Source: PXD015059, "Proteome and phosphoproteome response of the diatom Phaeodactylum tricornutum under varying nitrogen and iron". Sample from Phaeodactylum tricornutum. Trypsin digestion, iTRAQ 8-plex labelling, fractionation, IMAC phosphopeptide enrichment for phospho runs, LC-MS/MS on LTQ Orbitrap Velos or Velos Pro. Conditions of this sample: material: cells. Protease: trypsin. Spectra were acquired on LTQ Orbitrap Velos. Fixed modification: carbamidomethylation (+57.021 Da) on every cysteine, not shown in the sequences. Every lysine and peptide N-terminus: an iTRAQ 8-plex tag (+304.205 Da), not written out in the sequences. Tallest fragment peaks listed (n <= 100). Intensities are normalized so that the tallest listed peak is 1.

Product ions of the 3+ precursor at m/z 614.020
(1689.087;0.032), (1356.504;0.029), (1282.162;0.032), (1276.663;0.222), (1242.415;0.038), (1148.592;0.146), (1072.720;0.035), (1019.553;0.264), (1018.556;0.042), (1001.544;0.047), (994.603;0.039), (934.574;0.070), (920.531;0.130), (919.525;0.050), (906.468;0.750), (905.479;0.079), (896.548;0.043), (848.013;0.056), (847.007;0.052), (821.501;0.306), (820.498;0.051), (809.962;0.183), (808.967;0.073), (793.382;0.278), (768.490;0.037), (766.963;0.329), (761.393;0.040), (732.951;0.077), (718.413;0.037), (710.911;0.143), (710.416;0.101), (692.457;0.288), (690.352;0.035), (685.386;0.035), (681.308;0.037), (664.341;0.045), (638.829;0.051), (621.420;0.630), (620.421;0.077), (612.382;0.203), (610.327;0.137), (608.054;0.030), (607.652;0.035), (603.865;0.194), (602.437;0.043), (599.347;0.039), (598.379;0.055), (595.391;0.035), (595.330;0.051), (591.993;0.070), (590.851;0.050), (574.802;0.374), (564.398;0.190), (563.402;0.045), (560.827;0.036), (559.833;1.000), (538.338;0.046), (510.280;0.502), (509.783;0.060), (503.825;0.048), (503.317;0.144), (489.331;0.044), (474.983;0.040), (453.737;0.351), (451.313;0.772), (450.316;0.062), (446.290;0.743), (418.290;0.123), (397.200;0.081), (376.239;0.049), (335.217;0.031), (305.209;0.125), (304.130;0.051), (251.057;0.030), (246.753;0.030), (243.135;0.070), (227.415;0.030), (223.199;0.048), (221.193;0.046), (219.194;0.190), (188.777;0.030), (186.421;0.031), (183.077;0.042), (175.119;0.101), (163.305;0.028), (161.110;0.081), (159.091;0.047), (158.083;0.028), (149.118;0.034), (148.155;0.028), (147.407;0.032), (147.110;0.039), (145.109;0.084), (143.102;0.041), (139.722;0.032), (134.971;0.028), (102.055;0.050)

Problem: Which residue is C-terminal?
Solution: The residue is lysine (K).

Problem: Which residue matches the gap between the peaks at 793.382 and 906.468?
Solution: A gap of 113.086 fits leucine or isoleucine (L/I), residue mass 113.084.

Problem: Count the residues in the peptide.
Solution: 11 amino acid residues.

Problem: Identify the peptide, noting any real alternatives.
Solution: {"TEEELIEAGIK": "secure"}

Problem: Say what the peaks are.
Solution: y1 451.313; y2 564.398; y3 621.420; y4 692.457; y5 821.501; y6 934.574; b3 664.341; b4 793.382; b5 906.468; b6 1019.553; b7 1148.592; b9 1276.663; b6-H2O 1001.544; imm. E 102.055; cleaved tag 305.209